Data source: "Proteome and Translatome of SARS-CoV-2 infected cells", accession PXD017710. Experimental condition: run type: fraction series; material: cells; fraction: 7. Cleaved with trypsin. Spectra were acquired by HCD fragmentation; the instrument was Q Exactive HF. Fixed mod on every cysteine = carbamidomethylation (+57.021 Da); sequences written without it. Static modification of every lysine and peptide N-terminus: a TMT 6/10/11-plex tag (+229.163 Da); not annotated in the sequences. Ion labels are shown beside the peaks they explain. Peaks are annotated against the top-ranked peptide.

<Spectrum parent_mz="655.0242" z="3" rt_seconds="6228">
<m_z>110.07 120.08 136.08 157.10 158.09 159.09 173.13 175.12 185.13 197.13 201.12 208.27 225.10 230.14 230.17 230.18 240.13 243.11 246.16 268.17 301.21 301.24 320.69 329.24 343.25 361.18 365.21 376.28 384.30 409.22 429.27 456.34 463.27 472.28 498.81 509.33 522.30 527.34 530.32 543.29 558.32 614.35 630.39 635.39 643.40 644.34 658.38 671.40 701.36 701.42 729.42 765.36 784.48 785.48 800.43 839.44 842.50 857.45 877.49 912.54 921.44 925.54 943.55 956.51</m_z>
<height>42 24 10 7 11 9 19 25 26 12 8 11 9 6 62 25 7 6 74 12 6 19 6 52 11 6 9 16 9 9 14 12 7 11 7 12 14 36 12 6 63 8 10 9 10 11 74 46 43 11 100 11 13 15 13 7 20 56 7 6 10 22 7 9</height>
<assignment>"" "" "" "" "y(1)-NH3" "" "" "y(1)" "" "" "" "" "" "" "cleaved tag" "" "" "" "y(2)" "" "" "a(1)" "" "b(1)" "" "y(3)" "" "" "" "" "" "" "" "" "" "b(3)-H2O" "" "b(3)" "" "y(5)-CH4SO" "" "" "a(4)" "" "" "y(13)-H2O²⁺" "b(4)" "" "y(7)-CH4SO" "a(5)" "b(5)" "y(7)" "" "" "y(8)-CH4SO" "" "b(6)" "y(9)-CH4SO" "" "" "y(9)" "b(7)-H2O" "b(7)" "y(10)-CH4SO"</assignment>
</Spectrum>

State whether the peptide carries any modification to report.
Yes. The peptide carries the following: oxidation on M14.

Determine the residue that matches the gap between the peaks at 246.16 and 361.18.
Here the gap is 115.02, a match for aspartate (D) with its residue mass of 115.03.

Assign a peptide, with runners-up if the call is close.
VPTMALTVGVGTVM(ox)DAR
Certainty: secure, 99%

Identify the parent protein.
Glucosamine-6-phosphate deaminase 1 (GNPDA1, P46926), residues 181 to 197; the same sequence is also encoded elsewhere (other genes: 1).

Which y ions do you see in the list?
y1, y2, y3, y7 and y9.

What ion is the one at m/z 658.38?
The peak at m/z 658.38 belongs to b(4), i.e. the first 4 residues (VPTM), charge 1+.

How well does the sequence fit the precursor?
The calculated m/z equals 655.0233; accordingly, the error equals +1.4 ppm.